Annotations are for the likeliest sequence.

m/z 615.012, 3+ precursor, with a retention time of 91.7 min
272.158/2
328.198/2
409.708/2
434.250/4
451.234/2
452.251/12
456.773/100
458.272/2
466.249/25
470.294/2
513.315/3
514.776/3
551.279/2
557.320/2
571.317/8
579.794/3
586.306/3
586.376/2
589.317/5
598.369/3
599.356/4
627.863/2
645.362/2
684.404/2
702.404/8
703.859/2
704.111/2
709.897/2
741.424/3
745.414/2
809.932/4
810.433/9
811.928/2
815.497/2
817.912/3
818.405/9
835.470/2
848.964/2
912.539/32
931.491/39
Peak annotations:
* 456.77 = y8(2+)
* 931.49 = b8
* 912.54 = y8
* 466.25 = b8(2+)
* 818.41 = b7
* 702.40 = y6
* 571.32 = b10(2+)
* 589.32 = y5
* 513.32 = y9(2+)
* 514.78 = b9(2+)
* 627.86 = b11(2+)
* 470.29 = int. KDLL
* 848.96 = b15(2+)
* 409.71 = b7(2+)
Leading candidate: ISNM[Oxidation]KDLLPILEQ[Deamidated]IAK, more likely than not, 80% / something unlisted, less likely, 20%

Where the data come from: Experimental condition: organism: acid mine drainage microbial community; material: biofilm; time: time point 0; setting: laboratory bioreactor, 40 °C, aerobic. Proteins were subjected to digestion with trypsin. The mass spectrometer used was LTQ Orbitrap Velos, with CID as the fragmentation method.